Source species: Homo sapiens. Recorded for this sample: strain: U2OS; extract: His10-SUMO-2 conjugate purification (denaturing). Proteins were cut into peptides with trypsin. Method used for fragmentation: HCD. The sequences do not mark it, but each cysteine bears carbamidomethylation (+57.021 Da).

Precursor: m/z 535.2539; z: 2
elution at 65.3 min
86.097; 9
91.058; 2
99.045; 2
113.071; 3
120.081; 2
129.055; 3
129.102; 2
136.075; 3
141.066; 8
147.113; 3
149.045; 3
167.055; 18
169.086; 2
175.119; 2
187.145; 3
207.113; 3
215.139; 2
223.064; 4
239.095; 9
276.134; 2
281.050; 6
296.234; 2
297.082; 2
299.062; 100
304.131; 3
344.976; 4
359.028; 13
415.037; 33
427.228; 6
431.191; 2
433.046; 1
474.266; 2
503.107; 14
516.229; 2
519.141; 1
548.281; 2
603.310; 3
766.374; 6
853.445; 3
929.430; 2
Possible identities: {"(carb)-PYYEIGER": "high, 90%"}
Mods: carbamylation on the N-terminus; Share of listed intensity explained: 15%; Bond coverage: 5 of 7; Protein: Membrane cofactor protein (CD46, P15529); Taxon: Homo sapiens; Measured neutral mass: 1068.493 Da; Stretches of unproven order: I5-E7
Fragment assignments:
86.097 → immonium L/I
141.066 → b1
766.374 → y6
304.131 → b2
113.071 → a1
136.075 → immonium Y
603.310 → y5
929.430 → y7
175.119 → y1
474.266 → y4
276.134 → a2